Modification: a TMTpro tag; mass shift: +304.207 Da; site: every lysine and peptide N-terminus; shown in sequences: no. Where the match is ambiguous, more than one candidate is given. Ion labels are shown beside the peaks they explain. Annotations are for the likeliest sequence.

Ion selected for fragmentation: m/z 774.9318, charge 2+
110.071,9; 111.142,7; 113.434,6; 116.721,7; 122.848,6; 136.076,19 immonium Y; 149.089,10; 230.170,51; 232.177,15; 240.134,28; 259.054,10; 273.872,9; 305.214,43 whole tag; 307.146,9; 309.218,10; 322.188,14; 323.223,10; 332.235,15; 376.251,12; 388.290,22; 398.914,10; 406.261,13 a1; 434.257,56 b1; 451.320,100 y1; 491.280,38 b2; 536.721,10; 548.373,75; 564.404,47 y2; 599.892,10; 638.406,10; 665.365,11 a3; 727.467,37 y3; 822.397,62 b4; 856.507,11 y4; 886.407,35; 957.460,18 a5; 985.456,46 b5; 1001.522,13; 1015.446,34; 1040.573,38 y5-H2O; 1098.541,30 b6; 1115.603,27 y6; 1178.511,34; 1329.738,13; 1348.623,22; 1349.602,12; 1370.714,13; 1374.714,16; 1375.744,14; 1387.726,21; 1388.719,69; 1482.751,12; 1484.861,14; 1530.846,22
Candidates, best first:
1. EGW(ox)EYLK [90%]
Chemical formula: C60[13C]14H111N11[15N]4O20 | Monoisotopic mass: 1547.8481 Da | Bonds covered: 6 of 6 | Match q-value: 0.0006 | Protein match: MICOS complex subunit MIC13 (Micos13, Q8R404) | Position in protein: 109-115 | Residues whose order the peaks leave open: none

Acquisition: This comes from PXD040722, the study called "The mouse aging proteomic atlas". Organism: Mus musculus. Experimental condition: strain: C57BL/6J; genotype: wild type; mixed in run: ages 6, 15, 24 and 30 months. The digestion used trypsin. Mass spectrometer: Orbitrap Fusion Lumos.